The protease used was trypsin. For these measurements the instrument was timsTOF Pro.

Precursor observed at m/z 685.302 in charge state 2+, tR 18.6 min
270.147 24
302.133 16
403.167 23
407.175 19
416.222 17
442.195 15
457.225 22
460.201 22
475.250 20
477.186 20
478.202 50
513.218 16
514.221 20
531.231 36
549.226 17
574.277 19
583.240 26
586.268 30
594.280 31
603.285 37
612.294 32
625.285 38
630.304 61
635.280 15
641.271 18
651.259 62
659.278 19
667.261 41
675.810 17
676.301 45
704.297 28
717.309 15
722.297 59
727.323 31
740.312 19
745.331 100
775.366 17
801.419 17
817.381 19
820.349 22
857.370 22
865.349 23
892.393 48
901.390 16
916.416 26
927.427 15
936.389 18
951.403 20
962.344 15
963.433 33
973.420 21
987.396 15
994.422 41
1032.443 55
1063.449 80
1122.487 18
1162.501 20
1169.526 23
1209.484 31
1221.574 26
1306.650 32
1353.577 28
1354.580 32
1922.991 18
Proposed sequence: STVQDVDFASETA (99%)
Chemical formula: C57H88N14O25
Matched intensity: 43%
Neutral mass: 1368.589 Da
Termini: one end was not made by the enzyme
Fragment annotation: 745.331 b7 | 630.304 b6 | 722.297 y7-H2O | 1032.443 b10-H2O | 478.202 y5 | 892.393 b8 | 676.301 precursor-H2O++ | 625.285 y6 | 531.231 b5 | 963.433 b9 | 612.294 b6-H2O | 727.323 b7-H2O | 270.147 b3-H2O | 460.201 y5-H2O | 1162.501 b11-NH3 | 514.221 b5-NH3 | 740.312 y7 | 407.175 y4 | 936.389 y9-H2O | 416.222 b4 | 513.218 b5-H2O | 302.133 y3-H2O